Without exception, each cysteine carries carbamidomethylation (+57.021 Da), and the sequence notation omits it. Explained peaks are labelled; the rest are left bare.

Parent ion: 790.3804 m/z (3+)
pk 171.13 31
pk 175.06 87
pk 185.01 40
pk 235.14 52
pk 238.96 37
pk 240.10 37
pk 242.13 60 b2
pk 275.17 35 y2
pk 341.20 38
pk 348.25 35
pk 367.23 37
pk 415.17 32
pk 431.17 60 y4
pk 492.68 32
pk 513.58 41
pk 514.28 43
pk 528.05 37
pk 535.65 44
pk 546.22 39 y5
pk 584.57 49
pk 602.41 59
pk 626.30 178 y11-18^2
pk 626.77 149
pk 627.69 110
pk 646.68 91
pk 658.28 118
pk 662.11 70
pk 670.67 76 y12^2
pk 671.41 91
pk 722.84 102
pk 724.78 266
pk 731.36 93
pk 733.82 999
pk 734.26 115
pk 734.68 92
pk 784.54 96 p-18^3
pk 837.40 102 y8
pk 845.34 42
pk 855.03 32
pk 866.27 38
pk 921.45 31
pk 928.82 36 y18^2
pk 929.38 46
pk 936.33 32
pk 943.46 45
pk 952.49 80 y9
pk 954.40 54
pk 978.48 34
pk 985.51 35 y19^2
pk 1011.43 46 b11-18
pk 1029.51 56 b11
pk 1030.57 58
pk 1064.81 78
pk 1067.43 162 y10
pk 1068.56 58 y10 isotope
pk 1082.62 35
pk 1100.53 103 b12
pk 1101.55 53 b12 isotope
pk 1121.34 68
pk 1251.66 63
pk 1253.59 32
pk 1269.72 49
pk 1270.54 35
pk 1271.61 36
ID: KLSAIGGDEGTAW[Oxidation]DDGAYDGVKK, 0.90
Molecular formula: C102H157N27O38
Share of listed intensity explained: 25%
Backbone bonds with an ion: 11 of 22
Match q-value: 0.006
Neutral mass: 2368.119 Da

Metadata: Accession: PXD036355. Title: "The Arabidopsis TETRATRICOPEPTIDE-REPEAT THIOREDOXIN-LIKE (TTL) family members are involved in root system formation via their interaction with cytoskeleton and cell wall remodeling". The biological source of the sample is Arabidopsis thaliana. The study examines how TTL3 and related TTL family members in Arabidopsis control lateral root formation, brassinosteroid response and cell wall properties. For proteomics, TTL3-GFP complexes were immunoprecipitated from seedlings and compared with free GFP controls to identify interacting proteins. Sample conditions: material: seedlings (2-week-old); extract: anti-GFP immunoprecipitate. Protease for the digest: trypsin. Instrument used: Orbitrap Fusion. Fragments were measured at unit resolution, so match them within 0.5 m/z.